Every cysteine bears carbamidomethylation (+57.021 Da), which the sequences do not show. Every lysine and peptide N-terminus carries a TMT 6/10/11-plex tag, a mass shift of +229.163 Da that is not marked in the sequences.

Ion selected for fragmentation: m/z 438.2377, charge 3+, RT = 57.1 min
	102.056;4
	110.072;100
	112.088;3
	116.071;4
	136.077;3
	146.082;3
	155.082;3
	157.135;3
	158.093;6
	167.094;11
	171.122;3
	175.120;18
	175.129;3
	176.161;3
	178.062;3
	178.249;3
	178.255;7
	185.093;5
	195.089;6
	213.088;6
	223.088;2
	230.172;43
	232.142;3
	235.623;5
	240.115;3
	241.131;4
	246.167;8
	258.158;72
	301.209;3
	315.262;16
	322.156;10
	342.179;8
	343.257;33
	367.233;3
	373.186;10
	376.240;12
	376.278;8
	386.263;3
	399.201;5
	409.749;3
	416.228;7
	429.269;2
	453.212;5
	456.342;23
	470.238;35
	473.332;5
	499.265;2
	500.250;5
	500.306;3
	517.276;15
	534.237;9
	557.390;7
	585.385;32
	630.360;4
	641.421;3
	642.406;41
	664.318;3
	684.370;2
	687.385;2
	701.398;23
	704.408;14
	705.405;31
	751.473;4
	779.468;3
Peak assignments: y1 175.12, y2 322.16, y4 534.24, b1 343.26, b2 456.34, b3 585.39, b4 642.41, b5 779.47, y1-NH3 158.09, y2-CH4SO 258.16, y3-CH4SO 373.19, y4-CH4SO 470.24, y6-CH4SO 664.32, a1 315.26, a3 557.39, a5 751.47, internal-GH-CO 167.09, internal-PD-CO 185.09, internal-GH 195.09, internal-PD 213.09, Imm-H 110.07, Imm-R-NH3 112.09, intact tag 230.17
Possible identities: {"ILQ[Deamidated]GHPDM[Oxidation]R": 0.99}
Elemental formula: C53[13C]4H94N15[15N]O17S | Precursor mass error: +8.0 ppm | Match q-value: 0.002 | Organism: Desulfitobacterium hafniense | Stretches of unproven order: P6-D7

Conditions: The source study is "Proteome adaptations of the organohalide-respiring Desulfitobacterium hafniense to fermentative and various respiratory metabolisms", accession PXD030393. Biological source: Desulfitobacterium hafniense DCB-2. The sample: strain: DCB-2; material: cells; extract: OFF-Gel peptide fraction; fraction: 09. For digestion, trypsin was used. Tandem mass spectra were obtained on Orbitrap Fusion Lumos by means of HCD fragmentation.